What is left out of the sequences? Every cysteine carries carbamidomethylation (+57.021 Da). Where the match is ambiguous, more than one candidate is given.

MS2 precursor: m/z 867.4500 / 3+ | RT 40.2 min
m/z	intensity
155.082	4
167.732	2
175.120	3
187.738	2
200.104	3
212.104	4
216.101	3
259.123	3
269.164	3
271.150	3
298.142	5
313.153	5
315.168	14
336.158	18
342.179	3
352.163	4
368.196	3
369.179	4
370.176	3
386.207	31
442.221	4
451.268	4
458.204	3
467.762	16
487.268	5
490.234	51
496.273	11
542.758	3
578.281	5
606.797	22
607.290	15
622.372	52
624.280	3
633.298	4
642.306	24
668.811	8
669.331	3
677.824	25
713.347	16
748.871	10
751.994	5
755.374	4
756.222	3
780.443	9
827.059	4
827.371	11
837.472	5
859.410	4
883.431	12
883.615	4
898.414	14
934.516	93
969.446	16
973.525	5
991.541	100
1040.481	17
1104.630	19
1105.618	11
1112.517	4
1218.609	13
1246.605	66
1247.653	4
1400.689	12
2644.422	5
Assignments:
* 991.541 = y_11
* 934.516 = y_10
* 622.372 = y_6
* 386.207 = b_4
* 1104.630 = y_12
* 467.762 = y_10 2+
* 315.168 = b_3
* 883.431 = b_11
* 496.273 = y_11 2+
* 780.443 = y_8
* 298.142 = b_3-NH3
* 487.268 = y_11-H2O 2+
* 973.525 = y_11-H2O
* 313.153 = internal APSG
* 837.472 = y_9
* 755.374 = b_9
* 369.179 = b_4-NH3
* 212.104 = internal GPG
* 155.082 = internal GP
* 451.268 = y_4-NH3
* 368.196 = b_4-H2O
* 370.176 = internal PSGGA
* 200.104 = internal AGA
* 175.120 = y_1
* 216.101 = b_2
Best candidate: QSVAPSGGAGASGGAGAAAALGPGGTPGPPVR (prob. 0.90)
PTMs: none; Mass error: +6.9 ppm; Cleavages seen: 12 of 31; Precursor neutral mass: 2599.328 Da; Order not shown by the fragments: Q1-S2, P5-A9, G10-A11, S12-A20, G25-T26, P27-V31

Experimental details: organism=Homo sapiens. Fragmentation type: HCD.